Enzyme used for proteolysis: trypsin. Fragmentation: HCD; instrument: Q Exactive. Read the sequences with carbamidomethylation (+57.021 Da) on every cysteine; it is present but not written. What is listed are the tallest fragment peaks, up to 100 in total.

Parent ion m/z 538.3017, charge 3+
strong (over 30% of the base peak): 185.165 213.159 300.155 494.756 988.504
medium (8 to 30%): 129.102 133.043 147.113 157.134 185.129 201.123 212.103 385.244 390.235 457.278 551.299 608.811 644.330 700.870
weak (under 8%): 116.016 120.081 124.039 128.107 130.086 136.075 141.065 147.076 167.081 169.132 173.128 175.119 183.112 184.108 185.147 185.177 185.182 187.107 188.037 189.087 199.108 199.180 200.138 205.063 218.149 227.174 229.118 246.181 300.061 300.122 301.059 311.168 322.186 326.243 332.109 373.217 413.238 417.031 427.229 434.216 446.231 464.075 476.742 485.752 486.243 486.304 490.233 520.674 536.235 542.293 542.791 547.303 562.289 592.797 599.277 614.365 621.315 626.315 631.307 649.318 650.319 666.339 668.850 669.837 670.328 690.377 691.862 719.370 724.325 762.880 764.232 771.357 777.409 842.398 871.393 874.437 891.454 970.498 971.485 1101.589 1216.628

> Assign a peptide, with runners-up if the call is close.
1) VIIADLPNSKGDATAK, high, 99%

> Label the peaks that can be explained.
129.102: y1-H2O | 130.086: y1-NH3 | 147.113: y1 | 157.134: internal-IA-CO | 184.108: internal-PN-CO | 185.129: internal-IA | 185.165: a2 | 187.107: y4-NH3++ | 199.180: internal-II-CO | 200.138: y2-H2O | 201.123: y2-NH3 | 212.103: internal-PN | 213.159: b2 | 218.149: y2 | 227.174: internal-II | 229.118: internal-DL | 300.155: internal-IAD | 326.243: b3 | 390.235: y4 | 413.238: internal-IIAD | 427.229: internal-PNSK | 446.231: y9++ | 485.752: y10-H2O++ | 486.243: y10-NH3++ | 494.756: y10++ | 542.293: y11-H2O++ | 542.791: y11-H2O++ isotope | 551.299: y11++ | 599.277: internal-PNSKGD | 608.811: y12++ | 644.330: y13++ | 690.377: y7 | 691.862: y14-H2O++ | 700.870: y14++ | 777.409: y8 | 891.454: y9 | 970.498: y10-H2O | 971.485: y10-NH3 | 988.504: y10 | 1101.589: y11

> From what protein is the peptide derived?
3-hydroxyacyl-CoA dehydrogenase type-2 (TRIADDRAFT_22420, B3RSU4, Trichoplax adhaerens), residues 33 to 48.